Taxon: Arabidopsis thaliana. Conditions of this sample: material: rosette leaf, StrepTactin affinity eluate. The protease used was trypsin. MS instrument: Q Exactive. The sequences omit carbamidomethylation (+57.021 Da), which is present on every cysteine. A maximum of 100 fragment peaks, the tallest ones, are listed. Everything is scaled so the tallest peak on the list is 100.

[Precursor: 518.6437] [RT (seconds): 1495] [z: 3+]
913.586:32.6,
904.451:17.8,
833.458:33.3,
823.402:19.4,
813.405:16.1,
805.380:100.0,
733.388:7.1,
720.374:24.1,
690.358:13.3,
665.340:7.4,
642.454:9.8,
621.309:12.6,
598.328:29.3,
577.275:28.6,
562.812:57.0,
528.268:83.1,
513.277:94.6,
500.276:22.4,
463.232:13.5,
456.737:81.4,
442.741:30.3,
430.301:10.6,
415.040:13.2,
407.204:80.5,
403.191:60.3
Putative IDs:
* RYAHIGDVIVAVIK (high)
Calculated mass: 1552.9089 Da
Mass error: +0.2 ppm
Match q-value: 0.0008
From protein: Large ribosomal subunit protein uL14c (rpl14, P56792)
Residues: 31-44
Protein's organism: Arabidopsis thaliana
Interpreted peaks:
407.204,b7^2
430.301,y4
456.737,b8^2
513.277,b9^2
528.268,b4
562.812,b10^2
598.328,b11^2
642.454,y6
813.405,b7